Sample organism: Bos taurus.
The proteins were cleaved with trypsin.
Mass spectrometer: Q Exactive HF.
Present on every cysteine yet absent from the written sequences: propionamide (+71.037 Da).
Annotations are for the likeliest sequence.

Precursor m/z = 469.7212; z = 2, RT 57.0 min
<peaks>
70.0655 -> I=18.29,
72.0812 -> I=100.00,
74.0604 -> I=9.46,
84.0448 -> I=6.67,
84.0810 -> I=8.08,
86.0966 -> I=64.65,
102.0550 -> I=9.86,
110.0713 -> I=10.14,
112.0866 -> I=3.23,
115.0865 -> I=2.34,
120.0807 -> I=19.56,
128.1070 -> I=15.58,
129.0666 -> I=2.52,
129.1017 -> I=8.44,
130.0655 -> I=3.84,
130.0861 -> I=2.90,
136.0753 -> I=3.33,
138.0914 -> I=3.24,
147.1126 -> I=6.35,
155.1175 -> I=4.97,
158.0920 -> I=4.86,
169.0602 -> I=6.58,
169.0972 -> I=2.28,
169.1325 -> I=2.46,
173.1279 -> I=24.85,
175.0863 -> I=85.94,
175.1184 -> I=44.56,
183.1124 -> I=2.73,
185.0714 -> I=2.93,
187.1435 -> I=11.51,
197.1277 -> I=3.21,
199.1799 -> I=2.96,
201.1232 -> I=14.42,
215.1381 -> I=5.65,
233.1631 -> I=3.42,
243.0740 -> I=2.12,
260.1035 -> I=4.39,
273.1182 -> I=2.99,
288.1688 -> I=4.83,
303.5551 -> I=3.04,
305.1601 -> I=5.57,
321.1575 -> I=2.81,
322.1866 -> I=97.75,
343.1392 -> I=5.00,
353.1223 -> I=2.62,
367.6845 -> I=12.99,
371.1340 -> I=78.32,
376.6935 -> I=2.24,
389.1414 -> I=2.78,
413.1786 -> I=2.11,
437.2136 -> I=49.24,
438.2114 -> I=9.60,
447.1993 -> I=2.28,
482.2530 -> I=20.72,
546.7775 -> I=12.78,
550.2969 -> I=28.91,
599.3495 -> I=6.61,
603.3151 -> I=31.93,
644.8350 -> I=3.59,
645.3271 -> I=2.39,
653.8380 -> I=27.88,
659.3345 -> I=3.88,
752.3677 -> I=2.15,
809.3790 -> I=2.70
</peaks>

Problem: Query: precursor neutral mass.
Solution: 937.428 Da, the result of (m/z minus 1.00728) times 2.

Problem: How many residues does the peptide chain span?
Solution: 7 residues in total.

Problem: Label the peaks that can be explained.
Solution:
175.1184 → y1
322.1866 → y2
437.2136 → y3
550.2969 → y4
752.3677 → y5
376.6935 → y5++
809.3790 → y6
389.1414 → b3
158.0920 → y1-NH3
305.1601 → y2-NH3
367.6845 → y5-H2O++
169.0602 → b2-H2O
371.1340 → b3-H2O
102.0550 → a1
260.1035 → internal GW[Oxidation]
84.0448 → immonium E-H2O
86.0966 → immonium L/I
112.0866 → immonium R-NH3
120.0807 → immonium F

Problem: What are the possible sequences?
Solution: EGW[Oxidation]LDFR, probability 0.90